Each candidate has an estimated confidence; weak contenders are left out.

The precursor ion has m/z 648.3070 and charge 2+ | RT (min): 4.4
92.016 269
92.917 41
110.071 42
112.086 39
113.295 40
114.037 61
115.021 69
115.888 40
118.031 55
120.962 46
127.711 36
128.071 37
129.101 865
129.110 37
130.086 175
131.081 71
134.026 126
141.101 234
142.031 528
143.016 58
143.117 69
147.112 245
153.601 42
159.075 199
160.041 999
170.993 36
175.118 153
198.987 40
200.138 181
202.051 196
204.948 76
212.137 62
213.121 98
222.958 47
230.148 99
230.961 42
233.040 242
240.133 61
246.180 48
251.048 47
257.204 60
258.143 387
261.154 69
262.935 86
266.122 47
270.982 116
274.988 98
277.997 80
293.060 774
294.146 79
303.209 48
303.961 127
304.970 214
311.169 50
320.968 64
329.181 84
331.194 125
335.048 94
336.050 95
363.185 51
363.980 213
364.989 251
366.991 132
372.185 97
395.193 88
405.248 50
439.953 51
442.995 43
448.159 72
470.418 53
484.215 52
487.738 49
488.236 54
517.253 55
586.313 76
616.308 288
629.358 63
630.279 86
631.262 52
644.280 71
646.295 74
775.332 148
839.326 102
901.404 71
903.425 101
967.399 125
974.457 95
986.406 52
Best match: TGVAKEEADTM[Oxidation]K
Estimated probability: 0.90
Modified residues: oxidation on M11
Elemental formula: C52H90N14O22S
Calculated monoisotopic mass: 1294.6075 Da
Mass error: -6.2 ppm
Matched intensity: 27%
Backbone bonds with an ion: 7 of 11
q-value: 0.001
Protein: Multifunctional fusion protein (rplJL, A0A0K2G9H7)
Species: Nitrospira moscoviensis
Neutral mass: 1294.599 Da
Residues the ladder does not order: T1-G2, K5-E6, E7-D9
Fragment assignments: y1-H2O 129.101, y1-NH3 130.086, a2 131.081, y1 147.112, b2 159.075, a3 230.148, b3-H2O 240.133, b3 258.143, y2 294.146, b4-H2O 311.169, b4 329.181, y3-CH4SO 331.194, y3 395.193, y8++ 484.215, b6 586.313, precursor-CH4SO++ 616.308, y6-CH4SO 646.295

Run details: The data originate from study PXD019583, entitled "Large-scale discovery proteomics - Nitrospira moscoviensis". The material is from Nitrospira moscoviensis. The sample: run type: fraction series; strain: M-1; genome: NZ_CP011801.1; material: cells; medium: NOB mineral salts medium with nitrite; setting: membrane bioreactor, steady state; extract: soluble protein fraction, high pH reversed-phase fractionated; fraction: high pH fraction 1. Proteins were subjected to digestion with trypsin. The measurements were made on Q Exactive.